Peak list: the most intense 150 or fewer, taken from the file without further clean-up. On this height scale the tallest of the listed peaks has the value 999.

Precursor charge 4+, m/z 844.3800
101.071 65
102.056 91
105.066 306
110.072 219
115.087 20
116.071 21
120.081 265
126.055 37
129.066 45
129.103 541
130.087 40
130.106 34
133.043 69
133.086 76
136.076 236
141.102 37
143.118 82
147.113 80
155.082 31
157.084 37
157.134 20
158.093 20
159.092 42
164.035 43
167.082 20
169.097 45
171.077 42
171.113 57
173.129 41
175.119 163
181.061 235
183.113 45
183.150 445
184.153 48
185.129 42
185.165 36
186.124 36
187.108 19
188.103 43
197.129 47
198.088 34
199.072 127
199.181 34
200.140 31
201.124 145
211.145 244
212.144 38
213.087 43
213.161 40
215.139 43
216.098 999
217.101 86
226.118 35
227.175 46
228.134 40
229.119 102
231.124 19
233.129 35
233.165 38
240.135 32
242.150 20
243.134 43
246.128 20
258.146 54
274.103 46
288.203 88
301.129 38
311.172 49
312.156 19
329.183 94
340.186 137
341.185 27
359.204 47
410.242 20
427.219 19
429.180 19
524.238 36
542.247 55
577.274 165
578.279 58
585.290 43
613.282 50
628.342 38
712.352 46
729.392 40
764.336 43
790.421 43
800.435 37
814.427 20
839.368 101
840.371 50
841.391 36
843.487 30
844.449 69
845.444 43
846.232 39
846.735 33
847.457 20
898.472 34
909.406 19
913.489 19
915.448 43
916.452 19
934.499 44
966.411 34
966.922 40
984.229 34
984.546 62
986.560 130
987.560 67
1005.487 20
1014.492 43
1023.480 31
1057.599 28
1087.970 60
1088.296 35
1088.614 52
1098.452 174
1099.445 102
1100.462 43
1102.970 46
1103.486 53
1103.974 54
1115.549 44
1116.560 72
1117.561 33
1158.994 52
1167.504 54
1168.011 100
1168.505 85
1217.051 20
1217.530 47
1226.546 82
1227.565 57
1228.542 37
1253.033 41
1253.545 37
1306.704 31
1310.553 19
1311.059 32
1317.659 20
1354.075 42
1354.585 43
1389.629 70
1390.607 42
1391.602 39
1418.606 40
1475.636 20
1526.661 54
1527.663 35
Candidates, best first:
1) SQLPLESDAVEC[Carbamidomethyl]LN[Deamidated]YQHYKGSDFDC[Carbamidomethyl]ELR (60%)
2) SQLPLESDAVEC[Carbamidomethyl]LNYQ[Deamidated]HYKGSDFDC[Carbamidomethyl]ELR (35%)
Protein's organism: Homo sapiens
Peak identities, taking the likeliest candidate:
101.07	imm Q
102.06	imm E
110.07	imm H
120.08	imm F
133.04	imm C(cam)
136.08	imm Y
158.09	y1-NH3
175.12	y1
188.10	a2
198.09	b2-H2O
199.07	b2-NH3
216.10	b2
217.10	b2 isotope
274.10	internal SDA
288.20	y2
311.17	b3-H2O
312.16	b3-NH3
329.18	b3
340.19	internal PLE
427.22	internal PLES
542.25	internal PLESD
577.27	y4
578.28	y4 isotope
613.28	internal PLESDA
839.37	y6
840.37	y6 isotope
909.41	y14++
1098.45	y9
1103.49	y17++
1158.99	y18-H2O++
1168.01	y18++
1168.51	y18++ isotope
1217.53	y19++
1226.55	y10
1253.03	y20++
1253.55	y20++ isotope
1310.55	y21++
1311.06	y21++ isotope
1354.08	y22++
1354.59	y22++ isotope
1389.63	y11
1390.61	b24-H2O++
1418.61	y23++
1526.66	y12
1527.66	y12 isotope

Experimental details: Sample from Homo sapiens. The sample: material: peripheral blood mononuclear cells; treatment: inflammatory stimulation; extract: nuclear proteins; method: Q Exactive LC-MS/MS. Dissociation method: HCD.